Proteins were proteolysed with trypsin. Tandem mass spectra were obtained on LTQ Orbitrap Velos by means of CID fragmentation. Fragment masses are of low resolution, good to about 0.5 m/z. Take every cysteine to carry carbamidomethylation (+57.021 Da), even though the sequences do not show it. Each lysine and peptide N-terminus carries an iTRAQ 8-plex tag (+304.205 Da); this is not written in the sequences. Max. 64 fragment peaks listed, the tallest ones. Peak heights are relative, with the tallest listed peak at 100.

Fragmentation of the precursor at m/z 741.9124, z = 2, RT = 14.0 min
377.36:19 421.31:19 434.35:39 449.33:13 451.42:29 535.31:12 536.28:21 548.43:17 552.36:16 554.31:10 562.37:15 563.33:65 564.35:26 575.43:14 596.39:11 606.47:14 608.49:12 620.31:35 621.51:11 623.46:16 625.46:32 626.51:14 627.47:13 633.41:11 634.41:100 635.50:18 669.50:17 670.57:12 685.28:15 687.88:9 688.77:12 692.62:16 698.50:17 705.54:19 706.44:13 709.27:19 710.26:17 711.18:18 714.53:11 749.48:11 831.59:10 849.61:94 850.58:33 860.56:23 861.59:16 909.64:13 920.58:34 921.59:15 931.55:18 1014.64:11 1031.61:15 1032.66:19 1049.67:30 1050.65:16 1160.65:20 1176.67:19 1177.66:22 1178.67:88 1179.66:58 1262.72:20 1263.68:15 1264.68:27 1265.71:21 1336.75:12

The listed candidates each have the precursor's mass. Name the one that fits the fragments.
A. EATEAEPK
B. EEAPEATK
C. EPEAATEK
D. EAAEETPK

Option: B; peptide: EEAPEATK.

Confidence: 99%
Peak annotations: 634.41 b3, 849.61 y5, 563.33 b2, 434.35 b1, 920.58 y6, 850.58 y5 M+1, 1049.67 y7, 451.42 y1, 564.35 b2 M+1, 860.56 b5, 1032.66 b7 or y7-NH3, 931.55 b6, 635.50 b3 M+1, 1050.65 y7 M+1, 623.46 y3, 861.59 b5 M+1, 552.36 y2, 921.59 y6 M+1, 1031.61 y7-H2O, 606.47 a3 or y3-NH3, 535.31 a2, 1014.64 b7-H2O, 831.59 y5-H2O